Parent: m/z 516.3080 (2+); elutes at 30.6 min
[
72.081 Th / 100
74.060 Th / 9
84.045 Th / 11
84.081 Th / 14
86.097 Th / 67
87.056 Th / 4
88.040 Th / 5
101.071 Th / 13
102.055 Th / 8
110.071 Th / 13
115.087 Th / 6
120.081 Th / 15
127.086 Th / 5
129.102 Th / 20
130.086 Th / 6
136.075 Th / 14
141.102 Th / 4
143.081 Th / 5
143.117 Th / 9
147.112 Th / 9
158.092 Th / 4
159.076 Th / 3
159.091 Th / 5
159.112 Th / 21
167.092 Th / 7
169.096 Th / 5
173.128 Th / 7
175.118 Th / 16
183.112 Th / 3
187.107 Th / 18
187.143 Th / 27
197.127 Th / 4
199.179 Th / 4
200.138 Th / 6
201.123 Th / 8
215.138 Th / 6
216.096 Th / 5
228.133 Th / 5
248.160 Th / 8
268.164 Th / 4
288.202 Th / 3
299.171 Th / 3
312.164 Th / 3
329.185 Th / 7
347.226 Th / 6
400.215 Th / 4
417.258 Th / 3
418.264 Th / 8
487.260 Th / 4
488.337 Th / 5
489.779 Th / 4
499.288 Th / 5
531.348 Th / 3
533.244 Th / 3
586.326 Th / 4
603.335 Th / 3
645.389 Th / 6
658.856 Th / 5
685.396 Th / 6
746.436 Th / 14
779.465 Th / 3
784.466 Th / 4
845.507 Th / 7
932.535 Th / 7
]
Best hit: VSVTNIAVTK
Estimated probability: 99%
Lower-ranked matches: none
Modified residues: none; Calculated monoisotopic mass: 1030.6023 Da; Explained intensity: 61%; Backbone bonds with an ion: 9 of 9; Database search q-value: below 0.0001; Source protein: Pyrroline-5-carboxylate reductase catalytic N-terminal domain-containing protein (PTTT1_LOCUS31879, A0A8J9T925); Protein positions: 92-101; Order taken from the database: none
Fragment matches:
[
72.081 Th / 100 imm(V)
74.060 Th / 9 imm(T)
84.045 Th / 11 n/a
84.081 Th / 14 imm(K-NH3)
86.097 Th / 67 imm(L/I)
87.056 Th / 4 imm(N)
88.040 Th / 5 n/a
101.071 Th / 13 n/a
102.055 Th / 8 n/a
110.071 Th / 13 n/a
115.087 Th / 6 n/a
120.081 Th / 15 n/a
127.086 Th / 5 n/a
129.102 Th / 20 y1-H2O
130.086 Th / 6 y1-NH3
136.075 Th / 14 n/a
141.102 Th / 4 n/a
143.081 Th / 5 n/a
143.117 Th / 9 n/a
147.112 Th / 9 y1
158.092 Th / 4 n/a
159.076 Th / 3 n/a
159.091 Th / 5 n/a
159.112 Th / 21 a2
167.092 Th / 7 n/a
169.096 Th / 5 b2-H2O
173.128 Th / 7 int. VT-CO
175.118 Th / 16 n/a
183.112 Th / 3 int. VT-H2O
187.107 Th / 18 b2
187.143 Th / 27 n/a
197.127 Th / 4 n/a
199.179 Th / 4 n/a
200.138 Th / 6 int. NI-CO
201.123 Th / 8 int. VT
215.138 Th / 6 n/a
216.096 Th / 5 int. TN
228.133 Th / 5 int. NI
248.160 Th / 8 y2
268.164 Th / 4 b3-H2O
288.202 Th / 3 n/a
299.171 Th / 3 int. NIA
312.164 Th / 3 n/a
329.185 Th / 7 n/a
347.226 Th / 6 y3
400.215 Th / 4 int. TNIA
417.258 Th / 3 n/a
418.264 Th / 8 y4
487.260 Th / 4 n/a
488.337 Th / 5 n/a
489.779 Th / 4 n/a
499.288 Th / 5 n/a
531.348 Th / 3 y5
533.244 Th / 3 n/a
586.326 Th / 4 n/a
603.335 Th / 3 n/a
645.389 Th / 6 y6
658.856 Th / 5 n/a
685.396 Th / 6 n/a
746.436 Th / 14 y7
779.465 Th / 3 n/a
784.466 Th / 4 n/a
845.507 Th / 7 y8
932.535 Th / 7 y9
]

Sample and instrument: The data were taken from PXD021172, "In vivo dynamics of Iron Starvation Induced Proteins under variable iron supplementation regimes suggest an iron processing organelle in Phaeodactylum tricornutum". Sample source (organism): Phaeodactylum tricornutum. The enzyme used for digestion was trypsin. The data come from Q Exactive Plus.